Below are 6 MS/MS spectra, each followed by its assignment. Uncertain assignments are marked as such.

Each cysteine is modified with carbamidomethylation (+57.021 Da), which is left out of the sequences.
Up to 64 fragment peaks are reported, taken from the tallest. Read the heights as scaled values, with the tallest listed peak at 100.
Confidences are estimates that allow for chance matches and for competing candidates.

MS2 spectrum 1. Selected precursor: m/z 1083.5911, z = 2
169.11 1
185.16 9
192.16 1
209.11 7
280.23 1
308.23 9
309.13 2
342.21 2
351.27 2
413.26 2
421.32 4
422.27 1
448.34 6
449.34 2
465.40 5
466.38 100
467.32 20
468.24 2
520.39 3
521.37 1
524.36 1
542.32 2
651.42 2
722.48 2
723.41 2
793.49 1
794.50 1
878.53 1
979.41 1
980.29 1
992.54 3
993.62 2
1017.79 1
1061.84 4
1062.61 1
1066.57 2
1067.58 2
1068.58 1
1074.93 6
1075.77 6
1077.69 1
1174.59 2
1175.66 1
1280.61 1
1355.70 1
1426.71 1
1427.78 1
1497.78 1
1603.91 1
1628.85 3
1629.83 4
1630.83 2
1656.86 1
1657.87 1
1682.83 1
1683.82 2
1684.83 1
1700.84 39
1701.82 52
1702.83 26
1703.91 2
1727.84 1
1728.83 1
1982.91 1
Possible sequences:
1) AHVIVMAATNR(+10.01)PNSIDPALR(+10.01) 0.98
Molecular formula: C80[13C]12H156N22[15N]8O27S
Precursor mass error: +1.6 ppm
Bond coverage: 10 of 19
Observed mass: 2165.168 Da
Assigned peaks: {"y1": 185.16, "b2": 209.11, "b3": 308.23, "y3-18": 351.27, "b4": 421.32, "b4 13C": 422.27, "y4-18": 448.34, "y4": 466.38, "y4 13C": 467.32, "b5": 520.39, "b5 13C": 521.37, "b6": 651.42, "b7": 722.48, "b8": 793.49, "y9": 992.54, "y9 13C": 993.62, "y15-18": 1628.85, "y15-17": 1629.83, "y15-17 13C": 1630.83, "b16": 1700.84}

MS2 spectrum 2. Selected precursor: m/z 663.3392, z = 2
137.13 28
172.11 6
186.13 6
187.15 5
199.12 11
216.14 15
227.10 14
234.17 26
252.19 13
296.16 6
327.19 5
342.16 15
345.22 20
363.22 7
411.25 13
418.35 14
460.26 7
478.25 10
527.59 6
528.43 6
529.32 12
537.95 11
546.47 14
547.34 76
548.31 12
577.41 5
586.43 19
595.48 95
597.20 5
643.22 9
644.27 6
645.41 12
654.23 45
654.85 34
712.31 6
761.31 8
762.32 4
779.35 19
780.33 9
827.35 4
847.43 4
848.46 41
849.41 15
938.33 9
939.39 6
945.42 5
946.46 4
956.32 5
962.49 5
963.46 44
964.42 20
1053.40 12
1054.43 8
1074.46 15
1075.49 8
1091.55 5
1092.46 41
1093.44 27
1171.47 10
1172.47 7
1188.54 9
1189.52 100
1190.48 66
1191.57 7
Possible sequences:
1) K(+8.01)PEDWDER(+10.01)PK(+8.01) 0.99
Molecular formula: C39[13C]18H86N8[15N]8O19
Precursor mass error: +1.3 ppm
Bond coverage: 8 of 9
Observed mass: 1324.664 Da
Assigned peaks: {"y1-18": 137.13, "b2-18": 216.14, "b2": 234.17, "y2": 252.19, "b3-18": 345.22, "b3": 363.22, "y3": 418.35, "b4-18": 460.26, "b4": 478.25, "y4-18": 529.32, "b8^2+ or y8-18^2+": 537.95, "y4": 547.34, "y4 13C": 548.31, "b9^2+ or y9-18^2+": 586.43, "y9^2+": 595.48, "y5-17": 645.41, "parent-18^2+": 654.23, "b6-18": 761.31, "b6": 779.35, "b6 13C": 780.33, "y6": 848.46, "y6 13C": 849.41, "y7-18": 945.42, "y7": 963.46, "y7 13C": 964.42, "b8": 1074.46, "y8": 1092.46, "y8 13C": 1093.44, "b9": 1171.47, "y9": 1189.52, "y9 13C": 1190.48}

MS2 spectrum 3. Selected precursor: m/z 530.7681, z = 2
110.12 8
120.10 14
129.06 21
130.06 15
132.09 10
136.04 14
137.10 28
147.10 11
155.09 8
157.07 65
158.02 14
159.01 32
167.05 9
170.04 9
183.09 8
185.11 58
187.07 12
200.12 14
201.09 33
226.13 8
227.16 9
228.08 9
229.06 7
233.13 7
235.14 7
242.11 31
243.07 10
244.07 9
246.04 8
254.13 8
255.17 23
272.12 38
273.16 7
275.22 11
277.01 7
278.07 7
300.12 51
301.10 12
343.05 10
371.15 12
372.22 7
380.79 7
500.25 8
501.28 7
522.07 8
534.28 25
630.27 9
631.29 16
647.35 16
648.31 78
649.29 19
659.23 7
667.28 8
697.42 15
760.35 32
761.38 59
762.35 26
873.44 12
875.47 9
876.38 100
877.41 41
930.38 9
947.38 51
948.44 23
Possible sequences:
1) LADINYEGR(+10.01) 0.99
Molecular formula: C39[13C]6H71N9[15N]4O16
Precursor mass error: -0.7 ppm
Bond coverage: 7 of 8
Observed mass: 1059.522 Da
Assigned peaks: {"Imm-Y": 136.04, "a2": 157.07, "y1-18 or b2-18": 167.05, "y1 or b2": 185.11, "y2": 242.11, "a3": 272.12, "b3": 300.12, "y3": 371.15, "y4": 534.28, "y5-18": 630.27, "y5-17": 631.29, "y5": 648.31, "y5 13C": 649.29, "y6": 761.38, "y6 13C": 762.35, "y7": 876.38, "y7 13C": 877.41, "y8-17": 930.38, "y8": 947.38, "y8 13C": 948.44}

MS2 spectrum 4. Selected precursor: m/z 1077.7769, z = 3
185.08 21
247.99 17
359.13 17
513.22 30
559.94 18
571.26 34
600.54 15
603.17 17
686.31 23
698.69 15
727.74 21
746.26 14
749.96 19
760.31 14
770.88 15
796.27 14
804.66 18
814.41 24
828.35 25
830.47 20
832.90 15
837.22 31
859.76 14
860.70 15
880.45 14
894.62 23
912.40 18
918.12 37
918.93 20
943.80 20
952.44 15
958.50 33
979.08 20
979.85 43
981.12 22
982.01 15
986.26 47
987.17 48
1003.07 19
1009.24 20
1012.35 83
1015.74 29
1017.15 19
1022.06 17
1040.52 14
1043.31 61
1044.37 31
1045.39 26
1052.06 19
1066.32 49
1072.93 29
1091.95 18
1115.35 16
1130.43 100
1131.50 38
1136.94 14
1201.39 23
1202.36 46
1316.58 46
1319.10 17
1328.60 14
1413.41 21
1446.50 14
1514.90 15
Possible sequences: no peptide assigned
Observed mass: 3230.309 Da

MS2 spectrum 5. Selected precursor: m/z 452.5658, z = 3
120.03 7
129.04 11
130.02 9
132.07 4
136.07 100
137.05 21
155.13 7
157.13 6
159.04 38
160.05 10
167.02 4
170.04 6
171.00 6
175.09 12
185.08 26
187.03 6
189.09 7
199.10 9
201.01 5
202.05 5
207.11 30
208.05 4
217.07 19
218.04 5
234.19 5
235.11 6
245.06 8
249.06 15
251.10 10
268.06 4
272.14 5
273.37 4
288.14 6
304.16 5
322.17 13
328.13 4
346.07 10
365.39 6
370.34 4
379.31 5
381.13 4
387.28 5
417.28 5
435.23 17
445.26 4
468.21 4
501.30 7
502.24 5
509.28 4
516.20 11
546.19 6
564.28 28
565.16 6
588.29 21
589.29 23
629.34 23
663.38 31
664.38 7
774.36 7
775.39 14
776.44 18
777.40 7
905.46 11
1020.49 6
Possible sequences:
1) AYTDELVELHR(+10.01) 0.99
Molecular formula: C53[13C]6H92N12[15N]4O20
Precursor mass error: -0.1 ppm
Bond coverage: 9 of 10
Observed mass: 1354.676 Da
Assigned peaks: {"Imm-Y": 136.07, "y1": 185.08, "a2": 207.11, "b2-18": 217.07, "b2": 235.11, "y2-18": 304.16, "y2": 322.17, "y3-18": 417.28, "y3": 435.23, "y4-18": 546.19, "y4": 564.28, "y4 13C": 565.16, "y5": 663.38, "y5 13C": 664.38, "b7-18": 774.36, "y6": 776.44, "y6 13C": 777.40, "y7": 905.46, "y8": 1020.49}

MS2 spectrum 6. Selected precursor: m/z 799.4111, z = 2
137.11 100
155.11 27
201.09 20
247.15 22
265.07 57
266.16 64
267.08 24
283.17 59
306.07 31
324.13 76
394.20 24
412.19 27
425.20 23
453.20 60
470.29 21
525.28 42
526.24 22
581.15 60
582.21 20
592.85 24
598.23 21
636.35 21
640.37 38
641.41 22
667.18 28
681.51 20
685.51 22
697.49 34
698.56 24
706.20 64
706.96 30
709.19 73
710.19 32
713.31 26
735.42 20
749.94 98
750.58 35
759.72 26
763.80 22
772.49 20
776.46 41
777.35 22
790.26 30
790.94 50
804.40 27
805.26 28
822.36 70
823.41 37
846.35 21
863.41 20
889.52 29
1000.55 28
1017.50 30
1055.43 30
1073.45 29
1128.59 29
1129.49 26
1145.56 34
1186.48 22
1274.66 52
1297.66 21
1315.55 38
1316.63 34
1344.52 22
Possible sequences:
1) ADHEQQIK(+8.01)DLEQK(+8.01) 0.99
Molecular formula: C54[13C]12H108N16[15N]4O25
Precursor mass error: -0.1 ppm
Bond coverage: 11 of 12
Observed mass: 1596.808 Da
Assigned peaks: {"y1-18": 137.11, "y1": 155.11, "y2-18": 265.07, "y2-17": 266.16, "y2": 283.17, "b3-18": 306.07, "b3": 324.13, "y3-18": 394.20, "y3": 412.19, "a4": 425.20, "b4": 453.20, "y4": 525.28, "b5": 581.15, "b5 13C": 582.21, "y5": 640.37, "b6": 709.19, "b6 13C": 710.19, "y12^2+": 763.80, "y6": 776.46, "y6 13C": 777.35, "parent-18^2+": 790.26, "b7-18": 804.40, "b7-17": 805.26, "b7": 822.36, "b7 13C": 823.41, "y7": 889.52, "y8-17": 1000.55, "y8": 1017.50, "b9-18": 1055.43, "b9": 1073.45, "y9-17": 1128.59, "y9": 1145.56, "b10": 1186.48, "y10": 1274.66, "b11-18": 1297.66, "b11": 1315.55, "b11 13C": 1316.63}

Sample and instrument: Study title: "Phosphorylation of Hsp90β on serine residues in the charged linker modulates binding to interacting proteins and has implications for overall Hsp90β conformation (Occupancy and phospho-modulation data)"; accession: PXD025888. The specimen is from Homo sapiens. Instrument for these spectra: Orbitrap Fusion. MS2 resolution: low (0.5 m/z tolerance).